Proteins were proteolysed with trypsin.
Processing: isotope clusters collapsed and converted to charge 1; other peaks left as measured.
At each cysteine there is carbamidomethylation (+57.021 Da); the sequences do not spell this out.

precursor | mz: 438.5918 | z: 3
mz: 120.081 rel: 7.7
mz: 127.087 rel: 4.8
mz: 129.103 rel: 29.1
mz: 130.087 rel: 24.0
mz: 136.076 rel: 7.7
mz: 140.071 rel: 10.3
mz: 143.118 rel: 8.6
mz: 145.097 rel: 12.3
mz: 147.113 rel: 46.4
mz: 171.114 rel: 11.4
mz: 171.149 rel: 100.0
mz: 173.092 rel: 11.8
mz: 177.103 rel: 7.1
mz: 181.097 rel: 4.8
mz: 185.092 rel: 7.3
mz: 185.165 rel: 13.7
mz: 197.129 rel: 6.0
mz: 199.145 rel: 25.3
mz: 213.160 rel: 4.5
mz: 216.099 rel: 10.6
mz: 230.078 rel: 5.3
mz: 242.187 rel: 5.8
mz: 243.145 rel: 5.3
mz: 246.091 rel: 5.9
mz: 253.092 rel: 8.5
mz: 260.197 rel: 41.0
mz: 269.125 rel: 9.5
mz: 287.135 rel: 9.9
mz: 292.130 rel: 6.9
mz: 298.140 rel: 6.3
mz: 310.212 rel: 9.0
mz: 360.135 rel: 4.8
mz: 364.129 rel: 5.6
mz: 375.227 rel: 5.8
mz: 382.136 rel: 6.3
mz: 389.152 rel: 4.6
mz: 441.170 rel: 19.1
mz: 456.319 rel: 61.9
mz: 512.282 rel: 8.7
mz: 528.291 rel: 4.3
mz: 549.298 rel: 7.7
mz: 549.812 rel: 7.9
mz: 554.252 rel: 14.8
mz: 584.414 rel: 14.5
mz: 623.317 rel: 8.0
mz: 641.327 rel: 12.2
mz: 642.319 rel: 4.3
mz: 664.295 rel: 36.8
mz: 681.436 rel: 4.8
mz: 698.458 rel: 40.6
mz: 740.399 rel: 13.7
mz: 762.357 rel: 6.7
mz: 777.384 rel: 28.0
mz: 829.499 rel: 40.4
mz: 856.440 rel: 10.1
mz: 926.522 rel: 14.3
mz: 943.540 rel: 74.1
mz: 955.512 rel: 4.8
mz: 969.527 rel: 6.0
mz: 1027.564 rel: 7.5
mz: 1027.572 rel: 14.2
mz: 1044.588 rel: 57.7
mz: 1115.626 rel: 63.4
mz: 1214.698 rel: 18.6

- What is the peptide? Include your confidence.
  1. VVATNMNKPVLK 0.99

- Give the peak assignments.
  - 129.10: y1-H2O
- 130.09: y1-NH3
- 143.12: int(VA-CO)
- 145.10: int(AT-CO)
- 147.11: y1
- 171.11: int(VA)
- 171.15: a2
- 173.09: int(AT)
- 185.17: int(VL-CO)
- 197.13: int(PV)
- 199.15: b2
- 213.16: int(VL)
- 216.10: int(TN)
- 242.19: a3
- 243.15: int(NK)
- 246.09: int(NM)
- 260.20: y2
- 269.13: int(ATN-H2O)
- 287.14: int(ATN)
- 310.21: int(PVL)
- 360.14: int(NMN)
- 456.32: y4
- 584.41: y5
- 681.44: y6-NH3
- 698.46: y6
- 829.50: y7
- 926.52: y8-NH3
- 943.54: y8
- 955.51: b9
- 1027.56: y9-NH3
- 1044.59: y9
- 1115.63: y10
- 1214.70: y11